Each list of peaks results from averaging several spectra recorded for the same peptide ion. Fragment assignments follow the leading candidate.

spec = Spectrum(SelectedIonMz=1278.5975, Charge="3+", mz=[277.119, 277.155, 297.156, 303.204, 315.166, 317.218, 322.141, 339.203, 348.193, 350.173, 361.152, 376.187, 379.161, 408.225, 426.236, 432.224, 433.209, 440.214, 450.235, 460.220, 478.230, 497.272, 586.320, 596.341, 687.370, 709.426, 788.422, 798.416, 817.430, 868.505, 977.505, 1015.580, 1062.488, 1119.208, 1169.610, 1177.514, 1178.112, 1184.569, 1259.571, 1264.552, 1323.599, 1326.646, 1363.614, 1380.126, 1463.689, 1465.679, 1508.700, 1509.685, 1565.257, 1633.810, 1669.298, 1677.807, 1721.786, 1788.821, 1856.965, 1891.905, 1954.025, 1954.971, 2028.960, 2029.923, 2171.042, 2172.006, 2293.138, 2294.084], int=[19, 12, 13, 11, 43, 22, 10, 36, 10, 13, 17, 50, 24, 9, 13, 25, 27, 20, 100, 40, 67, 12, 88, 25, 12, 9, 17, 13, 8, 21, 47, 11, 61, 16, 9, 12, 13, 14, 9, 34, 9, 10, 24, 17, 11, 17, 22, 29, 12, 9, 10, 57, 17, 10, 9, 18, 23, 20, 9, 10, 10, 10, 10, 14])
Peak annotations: 450.235 [a5]; 586.320 [y6]; 478.230 [b5]; 1062.488 [y11]; 315.166 [b4]; 460.220 [b5-H2O]; 339.203 [PQL internal]; 1264.552 [y13]; 1509.685 [y31^2+]; 596.341 [PQLSAV internal]; 1363.614 [y14]; 317.218 [y3]; 440.214 [PGDVA internal]; 788.422 [y8]; 2294.084 [b24-CH4SO]; 297.156 [b4-H2O]; 798.416 [b8-H2O]; 426.236 [PQLS internal]; 1177.514 [y12]; 497.272 [PQLSA internal]; 687.370 [y7]; 1788.821 [y36^2+]
Leading candidate: TGVGYPQLSAVVEC(cam)ADAAHGLGGM(ox)IVSDGGC(cam)TTPGDVAK (prob. 85%)
Modified residues: carbamidomethylation on C14, oxidation on M24 and carbamidomethylation on C31
Explained intensity: 51%

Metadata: The material is from Escherichia coli. Fragmentation: HCD.